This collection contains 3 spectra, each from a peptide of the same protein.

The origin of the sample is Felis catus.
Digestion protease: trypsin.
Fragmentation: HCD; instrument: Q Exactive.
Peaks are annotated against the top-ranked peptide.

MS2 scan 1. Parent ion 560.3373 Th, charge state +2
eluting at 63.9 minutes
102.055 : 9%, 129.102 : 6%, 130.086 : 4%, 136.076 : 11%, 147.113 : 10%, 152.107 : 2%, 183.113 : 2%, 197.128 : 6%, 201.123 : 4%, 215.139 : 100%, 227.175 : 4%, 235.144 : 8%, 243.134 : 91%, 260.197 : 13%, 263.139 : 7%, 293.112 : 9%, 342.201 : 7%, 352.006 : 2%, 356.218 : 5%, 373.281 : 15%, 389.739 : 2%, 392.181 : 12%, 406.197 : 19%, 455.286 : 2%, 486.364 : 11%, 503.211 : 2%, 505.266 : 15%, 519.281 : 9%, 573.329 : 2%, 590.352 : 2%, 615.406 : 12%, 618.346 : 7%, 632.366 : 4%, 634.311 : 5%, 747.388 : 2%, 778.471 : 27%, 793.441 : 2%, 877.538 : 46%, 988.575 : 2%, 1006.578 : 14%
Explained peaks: 147.113 is y1 +K, 260.197 is y2 +L, 373.281 is y3 +L, 486.364 is y4 +L, 615.406 is y5 +E, 778.471 is y6 +Y, 389.739 is y6++, 877.538 is y7 +V, 1006.578 is y8 +E, 243.134 is b2 +LE, 342.201 is b3 +V, 505.266 is b4 +Y, 634.311 is b5 +E, 747.388 is b6 +L, 129.102 is y1-H2O, 130.086 is y1-NH3, 988.575 is y8-H2O, 215.139 is a2, 227.175 is internal LL, 235.144 is internal VY-CO, 263.139 is internal VY, 293.112 is internal YE, 356.218 is internal ELL, 392.181 is internal EVY, 406.197 is internal YEL, 519.281 is internal YELL, 102.055 is imm(E), 136.076 is imm(Y)
Sequence: LEVYELLLK (99%)

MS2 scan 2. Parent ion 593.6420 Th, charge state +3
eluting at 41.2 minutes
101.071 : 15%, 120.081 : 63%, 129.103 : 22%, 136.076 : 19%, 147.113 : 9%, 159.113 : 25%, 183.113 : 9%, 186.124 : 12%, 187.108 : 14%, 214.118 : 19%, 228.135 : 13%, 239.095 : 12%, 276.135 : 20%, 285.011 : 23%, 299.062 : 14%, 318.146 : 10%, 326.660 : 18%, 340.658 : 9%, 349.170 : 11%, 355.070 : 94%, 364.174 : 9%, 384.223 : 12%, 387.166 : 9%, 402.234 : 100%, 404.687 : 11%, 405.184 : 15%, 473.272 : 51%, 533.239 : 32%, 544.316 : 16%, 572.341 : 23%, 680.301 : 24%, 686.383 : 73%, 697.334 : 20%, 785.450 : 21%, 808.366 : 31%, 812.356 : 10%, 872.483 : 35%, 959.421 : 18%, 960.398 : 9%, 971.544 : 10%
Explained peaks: 147.113 is y1 +K, 402.234 is y4 +PSA, 473.272 is y5 +A, 572.341 is y6 +V, 686.383 is y7 +N, 785.450 is y8 +V, 872.483 is y9 +S, 971.544 is y10 +V, 276.135 is b2 +KM[Oxidation], 405.184 is b3 +E, 533.239 is b4 +Q, 680.301 is b5 +F, 340.658 is b5++, 808.366 is b6 +Q, 404.687 is b6++, 129.103 is y1-H2O, 384.223 is y4-H2O, 228.135 is y5-H2O++, 387.166 is b3-H2O, 159.113 is internal VS-CO, 186.124 is internal VN-CO, 187.108 is internal VS, 214.118 is internal VN, 101.071 is imm(Q), 120.081 is imm(F)
Sequence: KM[Oxidation]EQFQVSVNVAPSAK (99%)

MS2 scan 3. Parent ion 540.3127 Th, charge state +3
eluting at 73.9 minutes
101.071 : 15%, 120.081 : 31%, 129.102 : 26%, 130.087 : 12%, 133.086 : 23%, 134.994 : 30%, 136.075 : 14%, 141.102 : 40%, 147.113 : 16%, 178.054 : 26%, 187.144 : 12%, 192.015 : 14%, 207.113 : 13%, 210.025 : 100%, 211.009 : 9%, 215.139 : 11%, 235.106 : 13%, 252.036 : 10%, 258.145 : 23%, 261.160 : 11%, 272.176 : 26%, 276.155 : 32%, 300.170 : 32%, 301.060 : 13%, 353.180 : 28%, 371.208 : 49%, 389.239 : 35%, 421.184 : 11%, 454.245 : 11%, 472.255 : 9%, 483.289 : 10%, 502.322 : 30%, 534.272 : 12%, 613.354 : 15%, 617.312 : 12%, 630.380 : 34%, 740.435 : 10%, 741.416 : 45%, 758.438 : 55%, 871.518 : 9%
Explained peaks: 147.113 is y1 +K, 276.155 is y2 +E, 389.239 is y3 +L, 502.322 is y4 +L, 630.380 is y5 +Q, 758.438 is y6 +Q, 871.518 is y7 +I, 300.170 is b2 +LW, 371.208 is b3 +A, 534.272 is b4 +Y, 129.102 is y1-H2O, 130.087 is y1-NH3, 258.145 is y2-H2O, 613.354 is y5-NH3, 740.435 is y6-H2O, 741.416 is y6-NH3, 272.176 is a2, 187.144 is internal LT-CO, 207.113 is internal AY-CO, 215.139 is internal LT, 235.106 is internal AY, 421.184 is internal WAY, 483.289 is internal IQQL, 101.071 is imm(Q), 136.075 is imm(Y)
Sequence: LWAYLTIQQLLEK (99%)

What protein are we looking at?
Inter-alpha-trypsin inhibitor heavy chain 4 (ITIH4, A0ABI7XZM6).

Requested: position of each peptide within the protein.
KMEQFQVSVNVAPSAK (179-194), LEVYELLLK (209-217), LWAYLTIQQLLEK (601-613).

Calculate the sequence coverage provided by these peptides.
38/988 residues (4%).